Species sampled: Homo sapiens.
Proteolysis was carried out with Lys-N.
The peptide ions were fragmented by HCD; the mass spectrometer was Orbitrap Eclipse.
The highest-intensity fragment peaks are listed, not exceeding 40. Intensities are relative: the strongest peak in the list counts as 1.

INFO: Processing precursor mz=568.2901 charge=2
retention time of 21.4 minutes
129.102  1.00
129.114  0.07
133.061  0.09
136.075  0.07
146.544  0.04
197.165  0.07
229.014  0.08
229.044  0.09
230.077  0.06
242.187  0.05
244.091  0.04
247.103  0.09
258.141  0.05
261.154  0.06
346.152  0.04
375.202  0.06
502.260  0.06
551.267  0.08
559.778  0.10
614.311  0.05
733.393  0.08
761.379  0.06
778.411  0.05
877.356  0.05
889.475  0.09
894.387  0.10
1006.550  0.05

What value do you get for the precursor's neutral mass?
First m/z − 1.00728, then × 2: 1134.566 Da.

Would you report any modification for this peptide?
No modification to report.

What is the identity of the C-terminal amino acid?
Asparagine, symbol N.

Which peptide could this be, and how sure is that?
KINEEFKNN, probability 99%

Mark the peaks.
mz,ion
133.061,y1
247.103,y2
375.202,y3
894.387,y7
242.187,b2
614.311,b5
761.379,b6
889.475,b7
502.260,b8^2
230.077,y2-17
877.356,y7-17
559.778,p-17^2

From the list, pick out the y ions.
y1, y2, y3 and y7.

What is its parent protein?
Complex III assembly factor LYRM7 (LYRM7, Q5U5X0), residues 35 to 43.

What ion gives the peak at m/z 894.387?
The ion at m/z 894.387 is y7, corresponding to the last 7 residues (NEEFKNN), charge 1+.

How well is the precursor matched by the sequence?
The m/z calculates to 568.2907, so the error is -1.1 ppm.